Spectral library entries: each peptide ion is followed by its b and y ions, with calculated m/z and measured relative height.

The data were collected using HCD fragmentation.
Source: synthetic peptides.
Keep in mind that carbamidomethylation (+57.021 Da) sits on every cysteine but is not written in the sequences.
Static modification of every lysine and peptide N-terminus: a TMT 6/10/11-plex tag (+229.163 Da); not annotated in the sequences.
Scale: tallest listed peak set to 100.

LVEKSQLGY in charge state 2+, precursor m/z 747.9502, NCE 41
[
182.081|5 <y1>
239.103|6 <y2>
343.254|100 <b1>
352.187|2 <y3>
442.323|54 <b2>
464.815|19 <b4++>
508.331|31 <b5++>
571.365|57 <b3>
572.361|75 <b6++>
628.903|12 <b7++>
657.413|10 <b8++>
924.535|14 <y6>
928.623|3 <b4>
1015.655|1 <b5>
1053.578|11 <y7>
1143.714|2 <b6>
1152.646|13 <y8>
]

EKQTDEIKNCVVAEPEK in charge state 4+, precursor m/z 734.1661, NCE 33
[
301.689|26 <y3++>
376.276|16 <y1>
422.768|5 <b3++>
505.318|11 <y2>
530.806|26 <b5++>
592.015|5 <b9+++>
595.327|11 <b6++>
602.371|100 <y3>
645.359|47 <b10+++>
678.382|74 <b11+++>
711.404|84 <b12+++>
731.414|16 <y4>
735.083|53 <b13+++>
778.098|84 <b14+++>
802.451|37 <y5>
901.519|21 <y6>
937.526|11 <y12++>
967.535|5 <b10++>
1017.069|11 <b11++>
1066.603|11 <b12++>
1102.122|11 <b13++>
1166.643|21 <b14++>
]

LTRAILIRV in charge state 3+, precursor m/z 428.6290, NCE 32
[
118.086|9 <y1>
274.187|6 <y2>
300.705|54 <b3++>
336.224|9 <b4++>
343.254|26 <b1>
387.271|34 <y3>
392.766|31 <b5++>
444.302|20 <b2>
449.308|100 <b6++>
471.316|9 <y8++>
500.355|74 <y4>
505.850|57 <b7++>
613.440|29 <y5>
684.477|31 <y6>
897.608|3 <b6>
]

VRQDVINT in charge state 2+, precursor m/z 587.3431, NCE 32
[
120.066|5 <y1>
234.108|22 <y2>
329.239|3 <b1>
347.193|4 <y3>
364.716|97 <b4++>
414.250|38 <b5++>
470.793|57 <b6++>
485.340|3 <b2>
527.814|100 <b7++>
728.425|13 <b4>
827.494|16 <b5>
845.448|2 <y7>
940.578|26 <b6>
1054.621|4 <b7>
]

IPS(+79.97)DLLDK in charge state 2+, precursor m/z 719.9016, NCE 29
[
343.254|100 <b1>
376.276|31 <y1>
491.303|7 <y2>
548.778|5 <y7++>
604.387|6 <y3>
717.471|15 <y4>
722.332|7 <b4>
832.498|8 <y5>
835.416|2 <b5>
1063.527|5 <b7>
1096.549|19 <y7>
]

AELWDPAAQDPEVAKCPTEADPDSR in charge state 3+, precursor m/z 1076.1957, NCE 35
[
175.119|6 <y1>
262.151|87 <y2>
301.207|8 <b1>
377.178|1 <y3>
430.250|26 <b2>
474.231|98 <y4>
543.334|25 <b3>
589.258|2 <y5>
660.295|4 <y6>
729.413|14 <b4>
752.867|2 <y11++>
788.385|2 <y12++>
789.337|2 <y7>
837.920|4 <y13++>
844.440|100 <b5>
941.493|2 <b6>
950.967|51 <y15++>
987.438|10 <y9>
1012.530|9 <b7>
1040.559|5 <b15++>
1083.567|6 <b8>
1108.029|2 <y18++>
1120.575|2 <b16++>
1147.468|7 <y10>
1192.073|14 <y20++>
1211.626|4 <b9>
1249.587|2 <y21++>
1319.665|1 <b20++>
1326.653|27 <b10>
1342.627|1 <y22++>
1377.178|8 <b21++>
1483.218|1 <b23++>
1504.726|2 <y11>
1575.763|3 <y12>
1900.927|1 <y15>
]

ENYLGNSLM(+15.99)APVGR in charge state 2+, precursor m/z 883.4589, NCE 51
[
175.119|62 <y1>
232.140|17 <y2>
359.213|100 <b1>
428.262|26 <y4>
473.256|98 <b2>
499.299|19 <y5>
636.319|75 <b3>
749.403|28 <b4>
806.425|25 <b5>
920.468|18 <b6>
1007.500|7 <b7>
]

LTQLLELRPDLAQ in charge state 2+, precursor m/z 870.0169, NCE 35
[
147.076|13 <y1>
343.254|76 <b1>
444.302|34 <b2>
543.277|14 <y5>
572.361|40 <b3>
598.882|31 <b8++>
685.445|52 <b4>
704.922|100 <b10++>
761.464|17 <b11++>
796.982|16 <b12++>
798.529|31 <b5>
812.462|53 <y7>
927.571|52 <b6>
941.505|17 <y8>
1040.655|14 <b7>
1054.589|23 <y9>
1167.673|16 <y10>
1396.779|37 <y12>
]

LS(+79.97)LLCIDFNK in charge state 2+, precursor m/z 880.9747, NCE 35
[
343.254|75 <b1>
376.276|45 <y1>
490.319|29 <y2>
510.253|11 <b2>
623.337|5 <b3>
637.387|100 <y3>
736.421|14 <b4>
752.414|36 <y4>
865.498|22 <y5>
896.451|4 <b5>
1009.535|2 <b6>
1025.529|36 <y6>
1124.562|7 <b7>
1138.613|25 <y7>
1251.697|17 <y8>
1418.695|2 <y9>
]